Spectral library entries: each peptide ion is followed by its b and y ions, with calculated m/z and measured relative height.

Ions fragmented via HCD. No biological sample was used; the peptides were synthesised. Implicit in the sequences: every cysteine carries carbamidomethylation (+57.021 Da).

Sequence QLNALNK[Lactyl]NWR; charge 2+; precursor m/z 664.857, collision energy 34
175.119 35 y1
242.150 37 b2
356.193 6 b3
361.198 10 y2
395.204 2 y5++
427.230 3 b4
475.241 13 y3
675.357 22 y4
789.400 86 y5
902.484 55 y6
973.521 42 y7
1087.564 100 y8
1200.648 6 y9

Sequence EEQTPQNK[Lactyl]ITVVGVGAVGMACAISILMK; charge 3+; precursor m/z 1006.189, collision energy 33
147.113 100 y1
259.092 68 b2
278.153 8 y2
387.151 7 b3
391.237 17 y3
488.199 6 b4
591.353 10 y5
720.372 12 b12++
826.928 7 b15++
862.447 30 b16++
1006.012 10 b19++

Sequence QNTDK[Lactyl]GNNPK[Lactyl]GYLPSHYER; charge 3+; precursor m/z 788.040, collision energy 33
175.119 11 y1
243.109 8 b2
302.646 5 y4++
304.162 4 y2
344.156 2 b3
346.162 2 y5++
394.688 19 y6++
451.230 5 y7++
459.183 4 b4
467.225 10 y3
604.284 9 y4
659.299 3 b5
661.330 5 y10++
691.316 9 y5
709.857 30 y11++
766.878 3 y12++
788.369 100 y6
852.410 4 y14++
901.453 26 y7
944.407 5 b8
952.469 4 y15++
1041.460 6 b9
1064.516 16 y8
1121.537 65 y9
1321.654 9 y10
1418.706 15 y11

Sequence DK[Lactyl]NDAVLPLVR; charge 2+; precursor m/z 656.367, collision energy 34
175.119 100 y1
274.187 18 y2
316.150 49 b2
387.271 8 y3
430.193 19 b3
484.324 85 y4
545.220 8 b4
597.408 64 y5
616.257 6 b5
696.477 48 y6
767.514 51 y7
882.541 40 y8
996.584 98 y9

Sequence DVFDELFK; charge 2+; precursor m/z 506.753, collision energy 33
147.113 31 y1
215.103 26 b2
294.181 59 y2
407.265 22 y3
536.308 28 y4
651.335 43 y5
798.403 100 y6